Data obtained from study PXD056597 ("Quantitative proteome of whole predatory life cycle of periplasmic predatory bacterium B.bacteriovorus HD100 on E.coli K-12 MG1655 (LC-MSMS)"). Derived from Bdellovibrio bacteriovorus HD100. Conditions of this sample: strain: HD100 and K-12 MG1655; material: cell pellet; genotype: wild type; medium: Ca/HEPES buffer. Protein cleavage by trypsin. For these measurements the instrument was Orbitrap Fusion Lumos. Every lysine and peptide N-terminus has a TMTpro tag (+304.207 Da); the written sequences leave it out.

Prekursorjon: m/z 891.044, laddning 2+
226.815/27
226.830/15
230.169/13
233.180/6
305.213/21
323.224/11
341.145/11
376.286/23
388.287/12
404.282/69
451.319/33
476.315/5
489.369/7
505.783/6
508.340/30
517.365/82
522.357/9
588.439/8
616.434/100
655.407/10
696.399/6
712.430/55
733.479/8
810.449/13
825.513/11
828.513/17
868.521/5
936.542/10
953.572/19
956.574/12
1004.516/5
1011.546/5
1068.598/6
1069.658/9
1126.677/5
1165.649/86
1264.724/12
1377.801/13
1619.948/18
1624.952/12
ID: VIVPDQIGFGK
Estimated probability: 0.99
Modified residues: only the fixed ones
Elemental formula: C71[13C]14H139N15[15N]4O21
Explained intensity: 79%
Cleavages seen: 10 of 10
From protein: Probable hydrolytic enzyme (Bd0873, Q6MPI1)
Residues: 103-113
Protein's organism: Bdellovibrio bacteriovorus
Marked peaks: y1 at 451.32; y2 at 508.34; y3 at 655.41; y4 at 712.43; y5 at 825.51; y6 at 953.57; y7 at 1068.60; y8 at 1165.65; y9 at 1264.72; y10 at 1377.80; b1 at 404.28; b2 at 517.37; b3 at 616.43; b5 at 828.51; b6 at 956.57; b7 at 1069.66; b8 at 1126.68; y6-NH3 at 936.54; a1 at 376.29; a2 at 489.37; a3 at 588.44; int(PDQ) at 341.15; whole tag at 305.21